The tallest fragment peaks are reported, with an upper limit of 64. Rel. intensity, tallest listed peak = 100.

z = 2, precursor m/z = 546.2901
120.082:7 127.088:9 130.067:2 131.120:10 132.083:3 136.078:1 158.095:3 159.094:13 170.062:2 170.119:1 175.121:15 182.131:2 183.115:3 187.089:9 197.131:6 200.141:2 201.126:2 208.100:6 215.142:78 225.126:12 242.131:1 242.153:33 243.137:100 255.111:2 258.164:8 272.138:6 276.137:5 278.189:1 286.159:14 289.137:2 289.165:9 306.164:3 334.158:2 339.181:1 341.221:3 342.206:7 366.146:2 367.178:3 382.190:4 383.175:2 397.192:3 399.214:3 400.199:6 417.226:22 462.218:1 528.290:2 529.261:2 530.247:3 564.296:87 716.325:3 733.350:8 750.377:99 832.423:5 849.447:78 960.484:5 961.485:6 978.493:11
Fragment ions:
175.121: y1 +R
289.165: y2 +N
417.226: y3 +Q
564.296: y4 +F
750.377: y5 +W
849.447: y6 +V
978.493: y7 +Q[+0.9840]
243.137: b2 +IQ[+0.9840]
342.206: b3 +V
528.290: b4 +W
158.095: y1-NH3
272.138: y2-NH3
399.214: y3-H2O
400.199: y3-NH3
733.350: y5-NH3
367.178: y5-NH3++
832.423: y6-NH3
225.126: b2-H2O
215.142: a2
258.164: internal VW-CO
276.137: internal FQ
286.159: internal VW
306.164: internal WF-CO
334.158: internal WF
462.218: internal WFQ
120.082: imm(F)
159.094: imm(W)
Possible sequences:
1. IQ[+0.9840]VWFQNR 0.99
Precursor error: +8.8 ppm; Explained intensity: 82%

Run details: The sample was prepared from Homo sapiens. Proteins were proteolysed with trypsin. These are HCD spectra.